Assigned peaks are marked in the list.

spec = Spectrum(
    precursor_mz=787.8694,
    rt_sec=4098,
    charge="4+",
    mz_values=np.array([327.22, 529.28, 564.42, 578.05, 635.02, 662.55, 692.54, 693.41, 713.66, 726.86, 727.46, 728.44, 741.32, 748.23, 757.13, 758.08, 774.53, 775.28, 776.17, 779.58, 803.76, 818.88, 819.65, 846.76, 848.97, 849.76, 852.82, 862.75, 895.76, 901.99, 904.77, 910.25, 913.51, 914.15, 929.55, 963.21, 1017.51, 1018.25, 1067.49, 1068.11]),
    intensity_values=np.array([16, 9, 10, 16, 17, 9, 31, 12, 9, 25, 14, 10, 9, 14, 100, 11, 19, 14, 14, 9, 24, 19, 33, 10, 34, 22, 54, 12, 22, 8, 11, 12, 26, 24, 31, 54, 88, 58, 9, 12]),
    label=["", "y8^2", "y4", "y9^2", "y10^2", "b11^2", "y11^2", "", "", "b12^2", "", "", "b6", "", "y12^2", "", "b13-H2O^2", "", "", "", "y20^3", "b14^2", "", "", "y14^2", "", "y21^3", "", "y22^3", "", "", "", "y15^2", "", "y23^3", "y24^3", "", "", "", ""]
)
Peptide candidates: {"N[Deamidated]FTTEFPEDKIELAEDNPHNLEFNQR": 0.85}
Chemical formula: C138H202N36O49 | Calculated monoisotopic mass: 3147.4421 Da | Precursor error: +2.0 ppm | Explained intensity: 55% | Bond coverage: 13 of 25 | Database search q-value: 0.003 | Residues whose order the peaks leave open: N1-F2, P7-I11, L13-A14, H19-E22, F23-R26

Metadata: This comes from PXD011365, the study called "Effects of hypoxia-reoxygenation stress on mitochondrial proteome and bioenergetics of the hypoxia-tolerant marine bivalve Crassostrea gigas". The sample material stems from Magallana gigas. Conditions of this sample: material: gill mitochondria. The digesting enzyme was trypsin. For these spectra the fragmentation method was CID. The fragment scans are low resolution (about ±0.5 m/z).